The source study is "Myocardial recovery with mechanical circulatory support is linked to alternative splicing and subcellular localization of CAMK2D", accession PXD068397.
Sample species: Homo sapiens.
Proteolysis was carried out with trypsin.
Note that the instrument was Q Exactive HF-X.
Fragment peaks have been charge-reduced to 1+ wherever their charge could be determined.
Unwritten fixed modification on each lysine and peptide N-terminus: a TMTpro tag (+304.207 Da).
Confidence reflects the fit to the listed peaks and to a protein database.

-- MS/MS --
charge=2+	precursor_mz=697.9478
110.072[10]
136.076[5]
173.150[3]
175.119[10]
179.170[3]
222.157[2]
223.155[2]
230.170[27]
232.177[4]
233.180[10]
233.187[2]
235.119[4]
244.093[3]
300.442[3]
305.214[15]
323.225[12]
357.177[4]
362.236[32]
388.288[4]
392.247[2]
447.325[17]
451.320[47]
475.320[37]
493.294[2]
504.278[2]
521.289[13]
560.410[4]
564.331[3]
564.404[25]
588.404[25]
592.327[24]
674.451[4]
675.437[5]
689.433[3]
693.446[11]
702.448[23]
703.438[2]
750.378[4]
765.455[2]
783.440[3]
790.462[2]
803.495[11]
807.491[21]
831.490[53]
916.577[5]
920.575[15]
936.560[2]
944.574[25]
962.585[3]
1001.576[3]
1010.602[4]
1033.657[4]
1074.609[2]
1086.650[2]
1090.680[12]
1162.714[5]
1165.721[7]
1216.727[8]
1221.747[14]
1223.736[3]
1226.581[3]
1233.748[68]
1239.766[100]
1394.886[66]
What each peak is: precursor 1394.886 | b5 831.490 | y1 451.320 | b2 475.320 | b1 362.236 | y2 564.404 | b3 588.404 | b6 944.574 | b4 702.448 | y4 807.491 | a2 447.325 | tag ion 305.214 | y5 920.575 | a5 803.495 | y3 693.446 | y3-H2O 675.437 | a6 916.577 | a4 674.451 | a3 560.410 | internal LNE 357.177 | y6 1033.657 | precursor-NH3^2 689.433 | internal NE 244.093 | y4-NH3 790.462
Putative peptide: GILNEIK, probability 90%; alternatively GLINEIK, probability 10%
Mods: only the fixed ones
Monoisotopic mass: 1393.8790 Da
Precursor error: +1.5 ppm
Backbone bonds with an ion: 6 of 6
Residues whose order the peaks leave open: none